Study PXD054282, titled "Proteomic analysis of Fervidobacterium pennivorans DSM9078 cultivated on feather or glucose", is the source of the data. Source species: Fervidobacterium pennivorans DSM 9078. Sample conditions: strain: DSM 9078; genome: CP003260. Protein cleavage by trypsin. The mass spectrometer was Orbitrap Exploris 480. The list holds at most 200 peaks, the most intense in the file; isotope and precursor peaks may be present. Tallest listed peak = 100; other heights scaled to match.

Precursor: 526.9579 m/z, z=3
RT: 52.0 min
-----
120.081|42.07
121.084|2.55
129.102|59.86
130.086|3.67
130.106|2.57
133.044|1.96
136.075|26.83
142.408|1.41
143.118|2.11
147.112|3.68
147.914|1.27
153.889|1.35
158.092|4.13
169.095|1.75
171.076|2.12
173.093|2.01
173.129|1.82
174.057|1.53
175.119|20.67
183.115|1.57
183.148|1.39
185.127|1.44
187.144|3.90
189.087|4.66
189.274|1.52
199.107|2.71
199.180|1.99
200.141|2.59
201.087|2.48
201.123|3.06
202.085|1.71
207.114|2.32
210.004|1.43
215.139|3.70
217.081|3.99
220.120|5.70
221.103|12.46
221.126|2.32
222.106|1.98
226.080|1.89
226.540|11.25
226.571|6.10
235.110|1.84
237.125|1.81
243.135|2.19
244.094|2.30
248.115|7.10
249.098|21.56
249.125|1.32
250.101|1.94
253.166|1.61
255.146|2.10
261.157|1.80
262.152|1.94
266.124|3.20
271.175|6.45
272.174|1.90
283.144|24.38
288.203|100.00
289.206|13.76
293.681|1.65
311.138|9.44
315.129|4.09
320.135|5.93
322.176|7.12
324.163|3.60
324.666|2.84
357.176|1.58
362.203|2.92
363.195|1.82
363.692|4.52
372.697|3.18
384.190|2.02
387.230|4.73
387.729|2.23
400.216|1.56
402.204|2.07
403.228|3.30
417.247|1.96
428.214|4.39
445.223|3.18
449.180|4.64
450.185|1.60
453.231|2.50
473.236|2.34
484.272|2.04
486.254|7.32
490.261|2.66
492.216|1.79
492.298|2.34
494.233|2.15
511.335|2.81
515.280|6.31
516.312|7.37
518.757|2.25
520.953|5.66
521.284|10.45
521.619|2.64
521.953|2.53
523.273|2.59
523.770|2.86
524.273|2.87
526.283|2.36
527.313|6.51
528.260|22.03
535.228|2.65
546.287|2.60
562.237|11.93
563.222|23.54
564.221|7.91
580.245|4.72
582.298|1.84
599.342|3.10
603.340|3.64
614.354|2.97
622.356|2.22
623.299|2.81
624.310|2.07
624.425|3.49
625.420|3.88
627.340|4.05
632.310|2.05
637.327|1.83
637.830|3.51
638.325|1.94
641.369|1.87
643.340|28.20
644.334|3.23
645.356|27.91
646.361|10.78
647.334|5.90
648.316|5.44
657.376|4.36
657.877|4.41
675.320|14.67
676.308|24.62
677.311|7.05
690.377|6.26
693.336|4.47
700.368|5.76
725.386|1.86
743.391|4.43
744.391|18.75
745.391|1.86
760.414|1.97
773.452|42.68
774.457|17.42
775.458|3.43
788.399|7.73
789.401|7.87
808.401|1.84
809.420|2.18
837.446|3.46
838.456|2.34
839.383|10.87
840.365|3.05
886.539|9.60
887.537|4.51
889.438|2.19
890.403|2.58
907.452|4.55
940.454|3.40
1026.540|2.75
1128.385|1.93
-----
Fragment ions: 175.119 -> y1 +R, 288.203 -> y2 +I, 403.228 -> y3 +D, 516.312 -> y4 +L, 645.356 -> y5 +E, 773.452 -> y6 +K, 387.230 -> y6²⁺, 886.539 -> y7 +I, 657.376 -> y11²⁺, 484.272 -> y12³⁺ +H, 266.124 -> b2 +QH, 580.245 -> b5 +AEN, 693.336 -> b6 +L, 158.092 -> y1-NH3, 271.175 -> y2-NH3, 627.340 -> y5-H2O, 248.115 -> b2-H2O, 249.098 -> b2-NH3, 320.135 -> b3-NH3, 449.180 -> b4-NH3, 562.237 -> b5-H2O, 563.222 -> b5-NH3, 675.320 -> b6-H2O, 676.308 -> b6-NH3, 788.399 -> b7-H2O, 523.273 -> b9-H2O²⁺, 523.770 -> b9-NH3²⁺, 637.327 -> b11-H2O²⁺, 520.953 -> p-H2O³⁺, 521.284 -> p-NH3³⁺, 173.093 -> int AE-CO, 201.087 -> int AE, 215.139 -> int EL-CO, 243.135 -> int EL, 244.094 -> int EN, 315.129 -> int AEN, 357.176 -> int ENL, 428.214 -> int AENL, 486.254 -> int KELD, 250.101 -> b2-NH3 M+1, 289.206 -> y2 M+1, 387.729 -> y6²⁺ M+1, 450.185 -> b4-NH3 M+1, 521.619 -> p-NH3³⁺ M+1, 521.953 -> p-NH3³⁺ M+2, 524.273 -> b9-NH3²⁺ M+1, 564.221 -> b5-NH3 M+1, 646.361 -> y5 M+1, 657.877 -> y11²⁺ M+1, 677.311 -> b6-NH3 M+1, 774.457 -> y6 M+1, 775.458 -> y6 M+2, 789.401 -> b7-H2O M+1, 887.537 -> y7 M+1
Candidate peptides:
1. QHAENLIKELDIR (confident, 99%)
Mods: none
Molecular formula: C68H115N21O22
Calculated monoisotopic mass: 1577.8526 Da
Precursor error: -0.4 ppm
Explained intensity: 49%
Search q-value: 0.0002
Protein: Monosaccharide ABC transporter ATP-binding protein, CUT2 family (Ferpe_1691, H9UE06)
Protein positions: 405-417
Species: Fervidobacterium pennivorans
Order not shown by the fragments: A3-N5